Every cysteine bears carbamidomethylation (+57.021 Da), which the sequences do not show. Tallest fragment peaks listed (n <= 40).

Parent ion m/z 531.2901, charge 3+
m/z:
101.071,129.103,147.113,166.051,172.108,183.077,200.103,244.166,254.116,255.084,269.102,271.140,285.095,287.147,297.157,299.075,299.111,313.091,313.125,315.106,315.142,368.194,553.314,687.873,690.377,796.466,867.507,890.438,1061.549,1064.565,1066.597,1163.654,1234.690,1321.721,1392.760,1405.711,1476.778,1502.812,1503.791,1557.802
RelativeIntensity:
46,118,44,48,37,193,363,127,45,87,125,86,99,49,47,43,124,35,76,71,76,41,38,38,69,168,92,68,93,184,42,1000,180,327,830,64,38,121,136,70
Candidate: AQASAPAQAPKGAQAPK
Match confidence: firm
Chemical formula: C68H114N22O22
Error: +0.4 ppm
Explained intensity: 74%
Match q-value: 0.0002
Protein's organism: Mus musculus
Precursor neutral mass: 1590.848 Da
Order not fixed by the main ion series: A1-Q2, A7-Q8, P10-A15
Assigned peaks:
  101.071 immonium Q
  129.103 y1-H2O
  147.113 y1
  172.108 a2
  183.077 b2-NH3
  200.103 b2
  244.166 y2
  254.116 b3-NH3
  271.140 b3
  297.157 internal PAQ
  368.194 internal APAQ
  687.873 y15-H2O^2+
  796.466 y8
  867.507 y9
  1066.597 y11
  1163.654 y12
  1234.690 y13
  1321.721 y14
  1392.760 y15
  1502.812 y16-H2O
  1503.791 y16-NH3

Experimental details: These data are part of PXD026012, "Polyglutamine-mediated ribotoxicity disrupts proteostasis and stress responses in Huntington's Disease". Species in the dataset: Homo sapiens and Mus musculus. Protease for the digest: trypsin. Note that fragments of known charge are reported as if singly charged.